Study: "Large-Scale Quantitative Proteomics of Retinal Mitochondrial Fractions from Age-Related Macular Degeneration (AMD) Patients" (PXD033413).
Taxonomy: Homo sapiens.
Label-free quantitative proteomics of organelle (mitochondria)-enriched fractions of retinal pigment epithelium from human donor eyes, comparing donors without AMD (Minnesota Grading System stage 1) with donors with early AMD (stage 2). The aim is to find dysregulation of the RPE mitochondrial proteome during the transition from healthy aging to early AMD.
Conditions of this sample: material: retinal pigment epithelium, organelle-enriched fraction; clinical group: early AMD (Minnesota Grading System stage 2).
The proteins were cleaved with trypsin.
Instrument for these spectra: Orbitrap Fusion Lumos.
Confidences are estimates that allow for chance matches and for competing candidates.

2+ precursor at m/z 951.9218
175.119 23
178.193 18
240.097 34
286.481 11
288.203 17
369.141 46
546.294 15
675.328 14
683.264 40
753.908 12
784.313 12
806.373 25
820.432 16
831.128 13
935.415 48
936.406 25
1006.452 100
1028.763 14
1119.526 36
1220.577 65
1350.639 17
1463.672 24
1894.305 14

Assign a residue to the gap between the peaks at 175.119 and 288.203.
The gap comes to 113.084. The residue that fits is leucine or isoleucine (L/I), residue mass 113.084.

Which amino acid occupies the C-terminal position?
That is arginine (R).

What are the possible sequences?
[Gln->pyro-Glu]-QQEANETLAEMEEELR
Probability correct: 0.99

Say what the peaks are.
1006.45 y8 | 1220.58 y10 | 935.42 y7 | 369.14 b3 | 683.26 b6 | 1119.53 y9 | 240.10 b2 | 806.37 y6 | 1463.67 y12 | 175.12 y1 | 288.20 y2 | 546.29 y4 | 675.33 y5 | 784.31 b7

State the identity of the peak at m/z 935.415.
The peak at m/z 935.415 is assigned to y7, which represents the last 7 residues (EMEEELR), charge 1+.

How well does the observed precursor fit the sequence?
The deviation from the calculated m/z of 951.9229 is -1.2 ppm.

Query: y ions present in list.
y1, y2, y4, y5, y6, y7, y8, y9, y10 and y12.

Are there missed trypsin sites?
Zero.